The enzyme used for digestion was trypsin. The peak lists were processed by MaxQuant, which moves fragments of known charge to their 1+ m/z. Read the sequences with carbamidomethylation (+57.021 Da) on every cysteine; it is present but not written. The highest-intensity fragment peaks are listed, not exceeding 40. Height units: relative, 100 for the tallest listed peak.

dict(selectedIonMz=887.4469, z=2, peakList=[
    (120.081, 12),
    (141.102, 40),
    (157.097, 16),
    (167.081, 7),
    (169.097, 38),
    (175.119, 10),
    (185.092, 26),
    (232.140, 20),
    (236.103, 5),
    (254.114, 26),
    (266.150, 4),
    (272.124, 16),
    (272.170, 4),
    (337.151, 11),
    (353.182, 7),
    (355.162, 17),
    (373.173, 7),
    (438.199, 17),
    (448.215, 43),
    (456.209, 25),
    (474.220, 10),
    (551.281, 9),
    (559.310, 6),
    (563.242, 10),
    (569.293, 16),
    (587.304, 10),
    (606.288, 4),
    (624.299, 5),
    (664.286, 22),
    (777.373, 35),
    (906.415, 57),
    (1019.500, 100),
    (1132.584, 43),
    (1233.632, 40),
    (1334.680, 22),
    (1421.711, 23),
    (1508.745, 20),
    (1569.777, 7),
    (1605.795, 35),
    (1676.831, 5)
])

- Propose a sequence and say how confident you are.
  PAPSSTTIIELTDSEGR (prob. 0.99)

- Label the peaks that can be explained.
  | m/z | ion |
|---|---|
| 141.102 | a2 |
| 157.097 | internal PS-CO |
| 167.081 | internal PS-H2O |
| 169.097 | b2 |
| 175.119 | y1 |
| 185.092 | internal PS |
| 232.140 | y2 |
| 254.114 | internal PSS-H2O |
| 266.150 | b3 |
| 272.124 | internal PSS |
| 353.182 | b4 |
| 373.173 | internal PSST |
| 448.215 | y4 |
| 474.220 | internal PSSTT |
| 563.242 | y5 |
| 587.304 | internal PSSTTI |
| 624.299 | b7-H2O |
| 664.286 | y6 |
| 777.373 | y7 |
| 906.415 | y8 |
| 1019.500 | y9 |
| 1132.584 | y10 |
| 1233.632 | y11 |
| 1334.680 | y12 |
| 1421.711 | y13 |
| 1508.745 | y14 |
| 1605.795 | y15 |
| 1676.831 | y16 |

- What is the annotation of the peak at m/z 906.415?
  m/z 906.415 corresponds to y8, i.e. the last 8 residues (ELTDSEGR), charge 1+.

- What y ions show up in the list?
  y1, y2, y4, y5, y6, y7, y8, y9, y10, y11, y12, y13, y14, y15 and y16.

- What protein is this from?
  Serine/arginine repetitive matrix protein 2 (LOC118270277, A0A9R0EKP6, Spodoptera frugiperda), residues 368 to 384.

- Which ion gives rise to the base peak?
  The annotation at m/z 1019.500 is y9, which stands for the last 9 residues (IELTDSEGR), charge 1+.